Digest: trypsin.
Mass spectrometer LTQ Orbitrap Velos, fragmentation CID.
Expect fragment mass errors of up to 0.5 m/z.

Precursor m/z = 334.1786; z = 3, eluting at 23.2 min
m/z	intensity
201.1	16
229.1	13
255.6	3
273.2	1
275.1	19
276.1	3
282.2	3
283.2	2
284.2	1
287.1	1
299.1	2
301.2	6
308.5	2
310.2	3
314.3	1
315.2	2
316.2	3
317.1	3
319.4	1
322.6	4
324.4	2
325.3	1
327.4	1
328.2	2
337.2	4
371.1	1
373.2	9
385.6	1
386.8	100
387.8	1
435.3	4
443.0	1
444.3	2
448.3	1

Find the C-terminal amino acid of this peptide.
Residue: arginine (R).

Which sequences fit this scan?
DLVYHPTR
Confidence in the match: 0.99
Runners-up: nothing close

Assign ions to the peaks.
373.2 y3, 337.2 y5^2, 386.8 y6^2, 229.1 b2, 310.2 b3-18, 201.1 a2

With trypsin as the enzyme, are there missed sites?
No, none.

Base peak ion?
Ion: y6^2. m/z: 386.8. Corresponds to the last 6 residues (VYHPTR), charge 2+.

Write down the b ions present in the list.
b2.

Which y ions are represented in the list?
y3, y5 and y6.